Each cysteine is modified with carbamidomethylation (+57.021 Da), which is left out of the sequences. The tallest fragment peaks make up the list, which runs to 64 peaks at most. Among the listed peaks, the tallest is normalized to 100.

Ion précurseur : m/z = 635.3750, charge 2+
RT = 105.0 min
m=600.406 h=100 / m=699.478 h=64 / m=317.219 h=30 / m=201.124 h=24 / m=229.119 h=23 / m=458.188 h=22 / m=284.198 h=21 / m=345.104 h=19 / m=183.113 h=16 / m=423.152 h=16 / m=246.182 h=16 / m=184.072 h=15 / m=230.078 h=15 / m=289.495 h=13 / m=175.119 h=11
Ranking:
1. LDNDLVGLLAVK - firm
Theoretical neutral mass: 1268.7340 Da
Precursor mass error: +1.1 ppm
Intensity explained: 82%
Backbone bonds with an ion: 6 of 11
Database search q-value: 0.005
Neutral mass: 1268.735 Da
Peak identities: 201.124 = a2 | 229.119 = b2 | 230.078 = internal-DN | 246.182 = y2 | 284.198 = internal-GLL | 317.219 = y3 | 345.104 = internal-DND | 458.188 = b4 | 600.406 = y6 | 699.478 = y7

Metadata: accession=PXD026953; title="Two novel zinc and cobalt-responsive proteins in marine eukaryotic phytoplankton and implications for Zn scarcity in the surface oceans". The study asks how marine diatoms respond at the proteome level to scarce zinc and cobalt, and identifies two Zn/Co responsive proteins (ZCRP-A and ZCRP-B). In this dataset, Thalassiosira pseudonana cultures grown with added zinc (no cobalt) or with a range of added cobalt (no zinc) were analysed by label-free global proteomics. Recorded for this sample: organism: Thalassiosira pseudonana; strain: CCMP1335; material: whole cells; treatment: cobalt added (no zinc); time: log phase; medium: EDTA-buffered trace metal seawater medium. Digestion was done with trypsin. The spectra were recorded on Q Exactive.